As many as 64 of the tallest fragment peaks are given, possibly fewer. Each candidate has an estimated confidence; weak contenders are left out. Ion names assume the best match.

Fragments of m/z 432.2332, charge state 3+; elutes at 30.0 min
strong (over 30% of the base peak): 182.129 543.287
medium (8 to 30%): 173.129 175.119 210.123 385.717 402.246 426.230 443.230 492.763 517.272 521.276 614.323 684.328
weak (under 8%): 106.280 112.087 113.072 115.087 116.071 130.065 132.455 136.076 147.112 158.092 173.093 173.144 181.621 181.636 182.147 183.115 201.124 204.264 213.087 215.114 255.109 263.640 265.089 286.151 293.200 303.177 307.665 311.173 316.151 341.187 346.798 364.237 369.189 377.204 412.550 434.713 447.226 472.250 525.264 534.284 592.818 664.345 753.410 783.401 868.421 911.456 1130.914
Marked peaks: no assignments
Peptide call: no confident match
Precursor neutral mass: 1293.678 Da

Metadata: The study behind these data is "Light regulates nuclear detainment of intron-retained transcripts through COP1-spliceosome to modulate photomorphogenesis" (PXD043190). Sample organism: Arabidopsis thaliana. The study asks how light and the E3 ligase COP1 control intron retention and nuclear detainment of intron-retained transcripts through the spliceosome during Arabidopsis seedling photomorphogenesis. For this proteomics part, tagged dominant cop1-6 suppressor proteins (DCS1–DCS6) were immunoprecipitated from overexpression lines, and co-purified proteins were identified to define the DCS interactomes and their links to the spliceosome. Protease: trypsin. Note that the data were acquired on Orbitrap Fusion with HCD fragmentation.